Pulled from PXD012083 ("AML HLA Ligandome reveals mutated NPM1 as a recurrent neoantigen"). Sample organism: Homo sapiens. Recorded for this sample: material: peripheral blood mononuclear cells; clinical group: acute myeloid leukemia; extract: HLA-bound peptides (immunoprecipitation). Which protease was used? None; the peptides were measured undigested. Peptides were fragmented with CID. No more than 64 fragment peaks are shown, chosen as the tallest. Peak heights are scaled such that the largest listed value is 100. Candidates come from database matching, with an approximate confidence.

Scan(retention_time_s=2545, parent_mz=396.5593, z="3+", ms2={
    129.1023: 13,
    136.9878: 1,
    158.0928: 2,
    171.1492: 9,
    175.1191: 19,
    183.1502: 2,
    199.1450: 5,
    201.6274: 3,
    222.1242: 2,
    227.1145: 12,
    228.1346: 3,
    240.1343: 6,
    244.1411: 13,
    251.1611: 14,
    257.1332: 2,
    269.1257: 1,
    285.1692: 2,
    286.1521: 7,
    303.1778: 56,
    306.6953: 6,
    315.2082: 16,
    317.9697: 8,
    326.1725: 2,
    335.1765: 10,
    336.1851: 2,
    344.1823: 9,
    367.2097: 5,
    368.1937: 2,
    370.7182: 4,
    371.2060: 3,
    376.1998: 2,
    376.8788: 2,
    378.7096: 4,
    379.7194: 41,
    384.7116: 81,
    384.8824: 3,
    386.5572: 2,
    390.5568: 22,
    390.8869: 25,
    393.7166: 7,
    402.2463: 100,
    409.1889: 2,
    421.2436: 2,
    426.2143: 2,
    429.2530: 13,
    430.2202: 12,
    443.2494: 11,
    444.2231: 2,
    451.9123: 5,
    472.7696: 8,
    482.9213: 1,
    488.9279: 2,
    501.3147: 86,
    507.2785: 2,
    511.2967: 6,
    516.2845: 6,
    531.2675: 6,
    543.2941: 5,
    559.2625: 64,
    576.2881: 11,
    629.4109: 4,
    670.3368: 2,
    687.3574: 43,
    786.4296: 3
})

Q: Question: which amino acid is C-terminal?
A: The residue is arginine (R).

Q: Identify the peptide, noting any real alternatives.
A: SRWEKVVQR, confident, 99%

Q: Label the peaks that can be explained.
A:
175.1191  y_1
303.1778  y_2
402.2463  y_3
201.6274  y_3^2
501.3147  y_4
251.1611  y_4^2
629.4109  y_5
315.2082  y_5^2
472.7696  y_7^2
244.1411  b_2
430.2202  b_3
559.2625  b_4
687.3574  b_5
344.1823  b_5^2
786.4296  b_6
393.7166  b_6^2
443.2494  b_7^2
507.2785  b_8^2
158.0928  y_1-NH3
285.1692  y_2-H2O
286.1521  y_2-NH3
306.6953  y_5-NH3^2
227.1145  b_2-NH3
670.3368  b_5-NH3
335.1765  b_5-H2O^2
384.7116  b_6-H2O^2
531.2675  a_4
390.5568  parent-H2O^3
390.8869  parent-NH3^3
171.1492  int(VV-CO)
199.1450  int(VV)
228.1346  int(VQ)
426.2143  int(WEK-H2O)
444.2231  int(WEK)
543.2941  int(WEKV)

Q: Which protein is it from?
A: Microtubule-actin cross-linking factor 1, isoforms 6/7 (MACF1, O94854), residues 2657 to 2665 (shared; other genes: 1).

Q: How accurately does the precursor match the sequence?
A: -0.9 ppm, based on a calculated m/z of 396.5596.